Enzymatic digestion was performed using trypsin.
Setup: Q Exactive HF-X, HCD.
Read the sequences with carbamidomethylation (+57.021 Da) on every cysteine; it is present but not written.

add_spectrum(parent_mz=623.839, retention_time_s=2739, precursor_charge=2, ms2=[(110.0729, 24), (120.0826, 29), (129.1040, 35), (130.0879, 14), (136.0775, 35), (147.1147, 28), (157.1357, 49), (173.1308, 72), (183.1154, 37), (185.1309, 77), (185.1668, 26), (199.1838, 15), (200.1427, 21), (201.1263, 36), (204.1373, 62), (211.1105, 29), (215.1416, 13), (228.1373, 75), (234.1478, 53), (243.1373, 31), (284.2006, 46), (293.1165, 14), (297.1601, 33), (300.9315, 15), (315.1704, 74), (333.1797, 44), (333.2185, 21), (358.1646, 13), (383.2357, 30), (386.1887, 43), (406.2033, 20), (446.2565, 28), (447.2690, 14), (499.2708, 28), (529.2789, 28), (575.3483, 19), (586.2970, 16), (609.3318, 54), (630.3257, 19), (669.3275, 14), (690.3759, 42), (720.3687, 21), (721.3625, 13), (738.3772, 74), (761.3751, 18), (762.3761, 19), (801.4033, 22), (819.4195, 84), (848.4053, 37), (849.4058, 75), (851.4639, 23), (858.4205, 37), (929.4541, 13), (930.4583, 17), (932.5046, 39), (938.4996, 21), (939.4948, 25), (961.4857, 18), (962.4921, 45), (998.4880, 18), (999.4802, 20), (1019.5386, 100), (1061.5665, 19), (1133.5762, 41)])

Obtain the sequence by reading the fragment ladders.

Precursor m/z = 623.839, charge = 2+, neutral mass = 1245.663 Da.

y ions: C-terminus first, starting mass water plus a proton (19.018):
y1 147.1147: +128.0969 = K
y2 234.1478: +87.0331 = S
y3 333.2185: +99.0707 = V
y5 575.3483: +242.1298 = possibly E + L/I, or K + N (order not shown)
y6 690.3759: +115.0276 = D
y7 819.4195: +129.0436 = E
y8 932.5046: +113.0851 = L/I
y9 1019.5386: +87.0340 = S
y10 1133.5762: +114.0376 = N
Taking the last y ion from MH+ leaves 113.09 = L/I

b ladder, starting at 1.007 for a proton, read from the N-terminus:
b2 228.1373: +227.1300 = possibly A + R, or L/I + N, or Q + V (order not shown)
b3 315.1704: +87.0331 = S

The steps fix LNSLED(242.1298 Da)VSK, where a mass stands for residues that they leave open. Each L may be isoleucine.

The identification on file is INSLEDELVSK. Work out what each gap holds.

Gap 242.1298 -> EL (242.127)
Its calculated mass is 1245.645 Da, and the precursor gives 1245.663.

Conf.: 99%
Fragment matches: y1-H2O (129.1040) | y1-NH3 (130.0879) | y1 (147.1147) | a2 (200.1427) | b2-NH3 (211.1105) | b2 (228.1373) | y2 (234.1478) | b3-H2O (297.1601) | b3 (315.1704) | y3 (333.2185) | int(LED) (358.1646) | y5 (575.3483) | y6 (690.3759) | y7-H2O (801.4033) | y7 (819.4195) | y8 (932.5046) | y9 (1019.5386) | y10 (1133.5762)
Further peaks fit a co-eluting peptide: FTHISTGGGASLEYLEGK, charge 3, m/z 622.99; its peaks: y2 (204.1373) | y3 (333.1797) | b3 (386.1887) | b4 (499.2708) | y5 (609.3318) | y6 (738.3772) | y7 (851.4639) | b9 (858.4205) | b10 (929.4541) | y8 (938.4996)